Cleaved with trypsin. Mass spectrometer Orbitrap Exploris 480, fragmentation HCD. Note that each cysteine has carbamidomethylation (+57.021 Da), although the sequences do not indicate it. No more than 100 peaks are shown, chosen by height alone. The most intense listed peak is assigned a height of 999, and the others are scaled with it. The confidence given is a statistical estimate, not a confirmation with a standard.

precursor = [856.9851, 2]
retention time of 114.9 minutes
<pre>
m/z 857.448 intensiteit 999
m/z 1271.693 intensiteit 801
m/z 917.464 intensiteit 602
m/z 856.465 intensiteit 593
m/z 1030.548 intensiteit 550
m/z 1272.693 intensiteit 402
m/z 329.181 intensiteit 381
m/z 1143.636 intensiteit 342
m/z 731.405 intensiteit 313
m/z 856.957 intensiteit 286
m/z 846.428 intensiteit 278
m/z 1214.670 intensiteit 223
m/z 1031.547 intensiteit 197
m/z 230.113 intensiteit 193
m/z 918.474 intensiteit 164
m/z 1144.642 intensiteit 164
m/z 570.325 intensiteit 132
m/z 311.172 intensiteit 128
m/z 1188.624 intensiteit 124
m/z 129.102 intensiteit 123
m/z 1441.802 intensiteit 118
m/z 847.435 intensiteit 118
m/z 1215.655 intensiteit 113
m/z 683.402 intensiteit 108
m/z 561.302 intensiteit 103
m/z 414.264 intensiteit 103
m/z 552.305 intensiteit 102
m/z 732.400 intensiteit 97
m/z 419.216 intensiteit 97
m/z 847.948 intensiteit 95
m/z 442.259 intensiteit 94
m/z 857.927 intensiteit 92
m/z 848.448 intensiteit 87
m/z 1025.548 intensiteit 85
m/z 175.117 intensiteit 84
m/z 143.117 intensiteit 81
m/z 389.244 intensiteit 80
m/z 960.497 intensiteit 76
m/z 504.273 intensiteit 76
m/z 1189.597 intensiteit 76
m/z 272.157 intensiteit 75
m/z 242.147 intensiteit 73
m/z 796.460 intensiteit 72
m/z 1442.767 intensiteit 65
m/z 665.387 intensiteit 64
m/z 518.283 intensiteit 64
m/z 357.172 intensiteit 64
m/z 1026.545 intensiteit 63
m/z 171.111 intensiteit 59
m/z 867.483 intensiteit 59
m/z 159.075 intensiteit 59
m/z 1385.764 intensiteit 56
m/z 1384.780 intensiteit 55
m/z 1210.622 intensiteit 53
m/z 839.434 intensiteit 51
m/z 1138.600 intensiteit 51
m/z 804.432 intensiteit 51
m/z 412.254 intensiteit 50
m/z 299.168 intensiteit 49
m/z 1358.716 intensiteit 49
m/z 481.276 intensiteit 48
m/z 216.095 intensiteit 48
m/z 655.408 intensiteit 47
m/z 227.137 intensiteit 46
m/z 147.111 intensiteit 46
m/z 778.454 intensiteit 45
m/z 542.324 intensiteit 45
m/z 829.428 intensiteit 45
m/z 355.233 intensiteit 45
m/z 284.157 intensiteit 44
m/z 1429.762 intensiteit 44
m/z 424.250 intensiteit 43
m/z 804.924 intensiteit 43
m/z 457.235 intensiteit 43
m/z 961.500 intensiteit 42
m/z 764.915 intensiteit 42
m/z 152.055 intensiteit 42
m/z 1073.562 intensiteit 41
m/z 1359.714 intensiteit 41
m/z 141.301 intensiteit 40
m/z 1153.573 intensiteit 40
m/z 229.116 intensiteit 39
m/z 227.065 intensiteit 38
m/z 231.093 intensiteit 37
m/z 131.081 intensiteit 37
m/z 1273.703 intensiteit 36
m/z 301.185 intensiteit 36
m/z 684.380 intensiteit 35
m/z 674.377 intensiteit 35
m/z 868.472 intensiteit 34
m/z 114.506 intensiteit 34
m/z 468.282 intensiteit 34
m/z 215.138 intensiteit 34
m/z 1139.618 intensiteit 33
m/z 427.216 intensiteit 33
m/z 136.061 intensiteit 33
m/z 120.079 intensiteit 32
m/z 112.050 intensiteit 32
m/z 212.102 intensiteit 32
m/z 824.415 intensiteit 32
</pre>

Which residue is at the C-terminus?
Arginine, i.e. R.

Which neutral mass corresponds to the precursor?
With 1.00728 as the proton mass, (m/z − 1.00728) × 2 = 1711.956 Da.

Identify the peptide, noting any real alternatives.
SALGIGALLADGLGDTIR
Confidence: good, 90%
Also possible: none found

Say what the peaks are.
131.081 -> a2; 143.117 -> internal-LG-CO; 159.075 -> b2; 171.111 -> internal-LG; 175.117 -> y1; 215.138 -> internal-TI; 242.147 -> internal-ALG; 272.157 -> b3; 299.168 -> internal-GIGA; 301.185 -> a4; 311.172 -> b4-H2O; 329.181 -> b4; 355.233 -> internal-ALGI; 357.172 -> internal-LADG; 389.244 -> y3; 424.250 -> b5-H2O; 442.259 -> b5; 481.276 -> b6-H2O; 504.273 -> y4; 542.324 -> a7; 552.305 -> b7-H2O; 561.302 -> y5; 570.325 -> b7; 655.408 -> a8; 665.387 -> b8-H2O; 674.377 -> y6; 683.402 -> b8; 684.380 -> y14-NH3++; 731.405 -> y7; 846.428 -> y8; 847.435 -> y8 M+1; 917.464 -> y9; 918.474 -> y9 M+1; 1030.548 -> y10; 1031.547 -> y10 M+1; 1143.636 -> y11; 1144.642 -> y11 M+1; 1214.670 -> y12; 1271.693 -> y13; 1272.693 -> y13 M+1; 1273.703 -> y13 M+2; 1384.780 -> y14; 1441.802 -> y15

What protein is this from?
4-hydroxy-3-methylbut-2-en-1-yl diphosphate synthase (GAN93_27425, A0A7J5J9F7, Bacteroides thetaiotaomicron), residues 84 to 101; the same sequence is also encoded elsewhere (other genes: 1).

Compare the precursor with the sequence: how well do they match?
Calculation gives m/z 856.9807, hence an error of +5.1 ppm.